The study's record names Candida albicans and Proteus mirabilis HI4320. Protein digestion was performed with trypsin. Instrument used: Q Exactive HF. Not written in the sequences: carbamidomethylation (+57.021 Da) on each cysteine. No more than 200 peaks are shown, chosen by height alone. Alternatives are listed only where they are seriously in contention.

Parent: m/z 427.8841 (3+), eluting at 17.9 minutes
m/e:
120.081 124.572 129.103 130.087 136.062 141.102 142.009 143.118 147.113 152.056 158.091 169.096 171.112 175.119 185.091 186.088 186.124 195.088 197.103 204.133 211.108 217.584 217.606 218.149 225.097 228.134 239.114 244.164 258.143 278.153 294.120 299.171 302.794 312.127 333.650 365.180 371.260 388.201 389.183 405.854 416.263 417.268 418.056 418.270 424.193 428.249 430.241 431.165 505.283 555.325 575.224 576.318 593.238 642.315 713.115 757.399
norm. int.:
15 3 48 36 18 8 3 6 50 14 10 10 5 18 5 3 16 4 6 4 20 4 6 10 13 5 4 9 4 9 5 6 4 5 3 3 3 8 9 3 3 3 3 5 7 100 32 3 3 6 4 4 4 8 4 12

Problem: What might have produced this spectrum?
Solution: SHSHSGIAVQMK - very high, 99%

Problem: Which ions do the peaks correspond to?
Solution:
m/z 129.103: y1-H2O
m/z 130.087: y1-NH3
m/z 147.113: y1
m/z 197.103: a2
m/z 225.097: b2
m/z 258.143: internal-SGI
m/z 278.153: y2
m/z 294.120: b3-H2O
m/z 299.171: internal-AVQ
m/z 312.127: b3
m/z 388.201: y3-H2O
m/z 389.183: b8²⁺
m/z 505.283: y4
m/z 575.224: b6-H2O
m/z 576.318: y5
m/z 593.238: b6

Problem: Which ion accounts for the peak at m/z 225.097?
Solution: Peak at m/z 225.097, assigned b2: the first 2 residues (SH), charge 1+.

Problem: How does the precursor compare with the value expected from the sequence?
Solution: The error is +0.7 ppm relative to the theoretical m/z of 427.8838.

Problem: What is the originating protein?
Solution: Cytidine deaminase (cdd, B4ESY3, Proteus mirabilis), residues 208 to 219.

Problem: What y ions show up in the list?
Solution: y1, y2, y4 and y5.